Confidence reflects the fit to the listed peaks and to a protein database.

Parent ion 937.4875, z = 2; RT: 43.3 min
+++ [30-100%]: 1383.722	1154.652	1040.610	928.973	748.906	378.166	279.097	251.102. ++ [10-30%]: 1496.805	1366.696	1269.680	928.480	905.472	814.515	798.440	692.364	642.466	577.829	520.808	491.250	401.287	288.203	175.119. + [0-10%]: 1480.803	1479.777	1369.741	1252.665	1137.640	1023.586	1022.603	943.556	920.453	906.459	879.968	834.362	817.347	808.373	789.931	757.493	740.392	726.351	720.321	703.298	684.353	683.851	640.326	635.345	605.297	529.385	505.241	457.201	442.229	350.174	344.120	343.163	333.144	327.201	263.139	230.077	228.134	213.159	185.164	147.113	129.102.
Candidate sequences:
  DYVLNDNPEGDLKLLR (very high)
Calculated mass: 1872.9581 Da
Matched intensity: 92%
Cleavages seen: 15 of 15
Precursor neutral mass: 1872.960 Da
Stretches of unproven order: none
Labelled peaks: b2 at 279.097, y9 at 1040.610, b3 at 378.166, y12 at 1383.722, a2 at 251.102, y10 at 1154.652, y13^2 at 748.906, precursor-17^2 at 928.973, y11 at 1269.680, y5 at 642.466, y13 at 1496.805, y7 at 814.515, y3 at 401.287, y12^2 at 692.364, y1 at 175.119, y14^2 at 798.440, b4 at 491.250, y12-17 at 1366.696, y2 at 288.203, y10^2 at 577.829, y9^2 at 520.808, precursor-18^2 at 928.480, y13-17^2 at 740.392, y13-17 at 1479.777, y4 at 529.385, y15^2 at 879.968, int(LNDN) at 457.201, y8 at 943.556, b6 at 720.321, y11^2 at 635.345, int(VLND) at 442.229, int(LND) at 343.163, int(LN) at 228.134, y14-17^2 at 789.931, y12-17^2 M+1 at 684.353, y6 at 757.493, int(ND) at 230.077, y12-17^2 at 683.851, y9-17 at 1023.586, int(VL) at 213.159, b7 at 834.362, y9-18 at 1022.603, int(NDN) at 344.120, int(VLN) at 327.201, b5 at 605.297, b6-17 at 703.298, int(YV) at 263.139, int(PEGDLK) at 640.326, int(VL-28) at 185.164, a3 at 350.174

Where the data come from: Ions fragmented via HCD. Origin: chemical peptide synthesis.